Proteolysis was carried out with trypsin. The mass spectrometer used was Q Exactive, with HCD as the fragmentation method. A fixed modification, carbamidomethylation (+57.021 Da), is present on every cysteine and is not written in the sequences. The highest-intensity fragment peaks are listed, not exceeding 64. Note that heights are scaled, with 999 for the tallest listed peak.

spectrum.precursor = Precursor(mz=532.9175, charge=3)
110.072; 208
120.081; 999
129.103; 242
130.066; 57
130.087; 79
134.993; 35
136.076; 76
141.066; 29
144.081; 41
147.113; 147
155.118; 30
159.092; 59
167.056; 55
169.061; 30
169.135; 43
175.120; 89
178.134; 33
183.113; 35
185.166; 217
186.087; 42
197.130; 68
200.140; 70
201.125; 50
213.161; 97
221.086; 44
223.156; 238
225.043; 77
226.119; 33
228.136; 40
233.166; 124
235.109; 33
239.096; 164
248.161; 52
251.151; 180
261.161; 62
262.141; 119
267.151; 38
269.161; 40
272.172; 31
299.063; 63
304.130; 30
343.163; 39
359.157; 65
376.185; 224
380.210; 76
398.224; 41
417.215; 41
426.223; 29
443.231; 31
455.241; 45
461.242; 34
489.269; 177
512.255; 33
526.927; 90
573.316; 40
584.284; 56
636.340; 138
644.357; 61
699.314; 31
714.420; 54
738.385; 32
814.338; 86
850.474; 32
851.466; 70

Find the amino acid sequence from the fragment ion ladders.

Neutral precursor mass: 1595.731 Da, from m/z 532.9175 at charge 3+.

We read the y series from the C-terminus, starting from water plus a proton (19.018):
y1 147.113: +128.095 = K
y2 262.141: +115.028 = D
y3 376.185: +114.044 = N
y4 489.269: +113.084 = L/I
y5 636.340: +147.071 = F
Intact peptide (MH+) less the final y ion: 960.40 = an unresolved gap

For the b series, read from the N-terminus and start from a proton (1.007):
b2 251.151: +250.144 = possibly H + L/I
b3 398.224: +147.073 = F
b4 455.241: +57.017 = G
b5 584.284: +129.043 = E
b6 699.314: +115.030 = D
b7 814.338: +115.024 = D

The complement of y 636.340 lies 147.07 from b 814.338: F

From these steps alone: [250.144 Da]FGEDDFFLNDK. L stands for leucine or isoleucine, which have the same mass.

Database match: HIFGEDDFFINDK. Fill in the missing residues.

- HI: calculated 250.143, observed 250.144
The peptide's calculated mass is 1595.726 Da.

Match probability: 99%
Peak labels: Imm-H (110.072), Imm-F (120.081), y1-H2O+ (129.103), y1-NH3+ (130.087), y1+ (147.113), int(IN-CO) (200.140), a2+ (223.156), int(IN) (228.136), int(IF-CO) (233.166), b2+ (251.151), int(IF) (261.161), y2+ (262.141), int(IND) (343.163), y3-NH3+ (359.157), y3+ (376.185), b3-H2O+ (380.210), b3+ (398.224), b4+ (455.241), y4+ (489.269), b5+ (584.284), y5+ (636.340), b6+ (699.314), b7+ (814.338)